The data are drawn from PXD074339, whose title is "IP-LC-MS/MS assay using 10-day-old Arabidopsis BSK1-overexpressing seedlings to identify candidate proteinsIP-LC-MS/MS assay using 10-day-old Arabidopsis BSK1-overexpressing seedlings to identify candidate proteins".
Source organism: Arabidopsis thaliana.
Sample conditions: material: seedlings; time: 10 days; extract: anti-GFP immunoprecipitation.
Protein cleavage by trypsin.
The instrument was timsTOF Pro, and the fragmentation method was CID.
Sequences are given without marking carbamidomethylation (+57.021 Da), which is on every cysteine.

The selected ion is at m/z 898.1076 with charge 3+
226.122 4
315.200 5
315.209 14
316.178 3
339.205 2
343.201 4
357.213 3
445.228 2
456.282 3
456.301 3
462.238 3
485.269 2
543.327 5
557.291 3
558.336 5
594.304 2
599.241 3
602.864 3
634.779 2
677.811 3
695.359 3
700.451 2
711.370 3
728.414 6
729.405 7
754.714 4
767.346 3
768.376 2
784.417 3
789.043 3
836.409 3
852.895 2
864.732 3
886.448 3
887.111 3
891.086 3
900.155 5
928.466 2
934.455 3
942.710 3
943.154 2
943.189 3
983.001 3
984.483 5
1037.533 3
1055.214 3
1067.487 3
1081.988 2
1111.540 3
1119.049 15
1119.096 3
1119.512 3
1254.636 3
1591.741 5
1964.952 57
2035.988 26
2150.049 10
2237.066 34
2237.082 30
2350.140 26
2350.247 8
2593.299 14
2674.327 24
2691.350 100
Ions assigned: b3-H2O at 226.12, a4 at 315.21, b4 at 343.20, b5 at 456.28, y4 at 462.24, b6 at 543.33, b8-NH3 at 711.37, b8 at 728.41, y15++ at 934.46, y19++ at 1119.05, y13 at 1591.74, y16 at 1964.95, y17 at 2035.99, y18 at 2150.05, y19 at 2237.07, y20 at 2350.14, y23 at 2593.30
Peptide call: VSGVLSNAPYLLNVDCDHYINNSK
Confidence: 90%
Modifications: only the fixed ones; Formula: C117H182N32O39S; Calculated mass: 2691.2963 Da; Mass error: +1.7 ppm; Matched intensity: 44%; Bond coverage: 9 of 23; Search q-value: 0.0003; Measured neutral mass: 2691.301 Da; Residues the ladder does not order: S2-V4, Y10-L11, L12-I20, N21-K24